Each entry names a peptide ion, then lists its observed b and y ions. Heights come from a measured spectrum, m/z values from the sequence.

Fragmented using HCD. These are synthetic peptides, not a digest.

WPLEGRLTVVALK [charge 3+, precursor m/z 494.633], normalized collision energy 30
147.113 13 [y1] / 260.197 8 [y2] / 284.139 2 [b2] / 331.234 6 [y3] / 430.302 2 [y4] /
478.816 7 [y9++] / 543.338 22 [y10++] / 576.332 1 [b10++] / 599.880 21 [y11++] / 648.406 100 [y12++] /
668.393 1 [b12++] / 956.625 1 [y9] / 1085.668 1 [y10]

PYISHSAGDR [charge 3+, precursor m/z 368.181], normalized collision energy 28
175.119 30 [y1] / 253.122 2 [y5++] / 261.123 20 [b2] / 299.653 25 [b5++] / 321.651 57 [y6++] /
343.169 9 [b6++] / 347.167 29 [y3] / 365.167 76 [y7++] / 374.207 6 [b3] / 418.204 44 [y4] /
421.709 45 [y8++] / 461.239 4 [b4] / 464.712 3 [b9++] / 503.241 71 [y9++] / 505.237 100 [y5] /
642.295 18 [y6] / 729.327 68 [y7] / 842.411 4 [y8]

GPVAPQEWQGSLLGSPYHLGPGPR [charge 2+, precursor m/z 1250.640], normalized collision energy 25
155.081 1 [b2] / 175.119 1 [y1] / 254.150 1 [b3] / 325.187 1 [b4] / 329.193 1 [y3] /
422.240 1 [b5] / 426.246 1 [y4] / 483.267 4 [y5] / 550.298 1 [b6] / 596.352 2 [y6] /
679.341 2 [b7] / 733.410 1 [y7] / 865.420 1 [b8] / 896.474 1 [y8] / 911.473 1 [y17++] /
975.995 1 [y18++] / 993.526 4 [y9] / 1050.500 1 [b10] / 1080.558 2 [y10] / 1088.550 10 [y20++] /
1115.058 1 [b22++] / 1124.069 4 [y21++] / 1137.580 4 [y11] / 1173.603 1 [y22++] / 1222.130 1 [y23++] /
1250.616 100 [b12] / 1363.700 2 [b13] / 1420.722 1 [b14] / 1450.780 1 [y14] / 1507.802 3 [y15] /
1635.860 1 [y16] / 1821.939 1 [y17] / 1904.929 1 [b18] / 1950.982 1 [y18]

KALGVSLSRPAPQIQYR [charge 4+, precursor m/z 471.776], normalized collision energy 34
175.119 38 [y1] / 200.139 7 [b2] / 233.624 1 [y3++] / 290.166 4 [y4++] / 313.223 10 [b3] /
338.182 34 [y2] / 370.245 25 [b4] / 402.722 5 [y6++] / 456.785 9 [b9++] / 466.241 91 [y3] /
469.313 26 [b5] / 505.311 3 [b10++] / 516.307 12 [b15+++] / 540.830 100 [b11++] / 556.345 15 [b6] /
564.817 2 [y9++] / 579.325 73 [y4] / 608.333 41 [y10++] / 653.385 34 [b13++] / 664.875 12 [y11++] /
669.429 3 [b7] / 707.383 12 [y5] / 708.391 24 [y12++] / 709.928 2 [b14++] / 786.436 4 [y14++] /
804.436 5 [y6] / 912.562 2 [b9] / 972.526 6 [y8] / 1080.652 1 [b11]

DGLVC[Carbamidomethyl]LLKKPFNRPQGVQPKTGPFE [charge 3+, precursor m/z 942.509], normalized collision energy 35
148.060 5 [y1] / 173.056 8 [b2] / 286.140 100 [b3] / 295.129 23 [y2] / 385.208 34 [b4] /
388.203 2 [y7++] / 392.182 55 [y3] / 449.203 26 [y4] / 545.239 24 [b5] / 550.251 17 [y5] /
658.323 18 [b6] / 678.346 8 [y6] / 771.407 10 [b7] / 771.435 10 [b13++] / 775.398 44 [y7] /
851.439 5 [y15++] / 883.990 3 [b15++] / 899.502 2 [b8] / 899.965 59 [y16++] / 912.501 2 [b16++] /
962.035 6 [b17++] / 964.013 28 [y17++] / 1026.065 21 [b18++] / 1027.597 9 [b9] / 1028.060 25 [y18++] /
1074.591 4 [b19++] / 1084.602 15 [y19++] / 1124.650 4 [b10] / 1138.638 12 [b20++] / 1141.144 5 [y20++] /
1217.673 5 [b22++] / 1221.160 14 [y21++] / 1270.694 4 [y22++] / 1284.658 5 [y12]